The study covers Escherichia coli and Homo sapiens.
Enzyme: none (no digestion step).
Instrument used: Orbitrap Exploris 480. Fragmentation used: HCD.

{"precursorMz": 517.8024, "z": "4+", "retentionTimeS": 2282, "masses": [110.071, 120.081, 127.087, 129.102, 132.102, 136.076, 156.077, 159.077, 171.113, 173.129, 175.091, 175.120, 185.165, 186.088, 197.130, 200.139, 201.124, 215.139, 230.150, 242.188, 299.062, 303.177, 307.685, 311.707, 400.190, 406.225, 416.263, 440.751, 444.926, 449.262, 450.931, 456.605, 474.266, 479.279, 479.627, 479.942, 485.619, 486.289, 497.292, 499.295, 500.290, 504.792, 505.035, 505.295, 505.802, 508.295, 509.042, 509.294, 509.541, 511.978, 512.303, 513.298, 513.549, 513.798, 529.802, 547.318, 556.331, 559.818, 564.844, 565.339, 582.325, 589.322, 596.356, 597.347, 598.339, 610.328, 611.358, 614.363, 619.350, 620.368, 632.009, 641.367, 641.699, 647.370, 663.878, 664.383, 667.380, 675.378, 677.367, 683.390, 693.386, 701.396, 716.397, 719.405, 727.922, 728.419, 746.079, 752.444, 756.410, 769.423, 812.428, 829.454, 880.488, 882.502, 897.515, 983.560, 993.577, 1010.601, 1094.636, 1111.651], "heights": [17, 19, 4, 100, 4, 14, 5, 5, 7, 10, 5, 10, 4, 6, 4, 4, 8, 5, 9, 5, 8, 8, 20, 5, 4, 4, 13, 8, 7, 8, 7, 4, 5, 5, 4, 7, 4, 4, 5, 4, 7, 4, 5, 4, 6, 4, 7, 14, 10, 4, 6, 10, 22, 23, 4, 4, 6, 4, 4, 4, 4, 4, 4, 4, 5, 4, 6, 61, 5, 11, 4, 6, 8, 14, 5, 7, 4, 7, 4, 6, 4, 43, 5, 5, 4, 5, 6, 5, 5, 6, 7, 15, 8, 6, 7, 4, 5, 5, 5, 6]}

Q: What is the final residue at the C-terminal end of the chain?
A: R (arginine).

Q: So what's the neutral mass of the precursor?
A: 2067.180 Da, i.e. (m/z − 1.00728) × 4.

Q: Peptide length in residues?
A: Residue count: 17.

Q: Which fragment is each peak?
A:
y1: 175.12
y2: 303.18
y3: 416.26
y5: 614.36
y5 2+: 307.69
y6: 701.40
y7: 829.45
y8 2+: 479.28
y9 2+: 529.80
y16 3+: 647.37
b2: 242.19
b7: 897.52
b7 2+: 449.26
b8: 1010.60
b8 2+: 505.80
b9: 1111.65
b9 2+: 556.33
b11 3+: 456.61
b12 2+: 727.92
b12 3+: 485.62
y4-H2O: 499.30
y5-H2O: 596.36
y6-H2O: 683.39
y7-NH3: 812.43
y7-H2O 2+: 406.23
b5-NH3 2+: 311.71
b7-NH3: 880.49
b7-NH3 2+: 440.75
b8-NH3: 993.58
b8-NH3 2+: 497.29
b9-H2O 2+: 547.32
b12-NH3 2+: 719.41
precursor-H2O 4+: 513.30
precursor-NH3 4+: 513.55
int IT-H2O: 197.13
int IT: 215.14
int TK: 230.15
precursor-NH3 4+ 13C: 513.80
b12 2+ 13C: 728.42

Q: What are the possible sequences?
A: KLRLQEEITKQSPTLQR
Estimated confidence: near certain, 99%
Also possible: n/a

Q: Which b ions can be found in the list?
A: b2, b7, b8, b9, b11 and b12.

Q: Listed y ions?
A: y1, y2, y3, y5, y6, y7, y8, y9 and y16.